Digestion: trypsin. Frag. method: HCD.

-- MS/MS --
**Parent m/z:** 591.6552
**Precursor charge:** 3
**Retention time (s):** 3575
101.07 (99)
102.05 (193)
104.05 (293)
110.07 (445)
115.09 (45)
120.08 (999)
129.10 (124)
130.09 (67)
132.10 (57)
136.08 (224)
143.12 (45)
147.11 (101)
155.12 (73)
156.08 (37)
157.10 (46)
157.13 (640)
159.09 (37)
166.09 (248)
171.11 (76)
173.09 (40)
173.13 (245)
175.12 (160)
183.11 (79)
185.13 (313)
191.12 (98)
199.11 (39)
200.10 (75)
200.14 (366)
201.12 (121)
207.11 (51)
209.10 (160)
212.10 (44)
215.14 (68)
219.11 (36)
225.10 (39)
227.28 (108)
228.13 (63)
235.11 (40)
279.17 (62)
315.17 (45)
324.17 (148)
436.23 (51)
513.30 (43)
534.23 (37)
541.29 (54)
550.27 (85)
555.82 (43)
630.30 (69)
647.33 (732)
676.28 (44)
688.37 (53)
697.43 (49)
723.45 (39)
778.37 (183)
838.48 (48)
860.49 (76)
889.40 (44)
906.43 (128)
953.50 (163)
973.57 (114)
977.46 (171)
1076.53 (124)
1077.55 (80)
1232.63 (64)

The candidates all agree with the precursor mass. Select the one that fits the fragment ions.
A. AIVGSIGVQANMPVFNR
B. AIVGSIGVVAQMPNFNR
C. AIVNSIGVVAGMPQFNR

Option B. Per candidate, the matched b and y ions number 6 for A, 12 for B and 4 for C.

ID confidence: 99%
Explained peaks: 101.07 (immonium Q) | 104.05 (immonium M) | 120.08 (immonium F) | 129.10 (internal VG-CO) | 143.12 (internal IG-CO) | 157.10 (internal VG) | 157.13 (a2) | 171.11 (internal IG) | 173.13 (internal SI-CO) | 175.12 (y1) | 183.11 (internal SI-H2O) | 185.13 (b2) | 200.10 (internal AQ) | 201.12 (internal SI) | 212.10 (internal PN) | 315.17 (internal GSIG) | 324.17 (y5^2) | 436.23 (y3) | 550.27 (y4) | 630.30 (y5-NH3) | 647.33 (y5) | 697.43 (b8) | 778.37 (y6) | 889.40 (y7-NH3) | 906.43 (y7) | 977.46 (y8) | 1076.53 (y9) | 1232.63 (y11)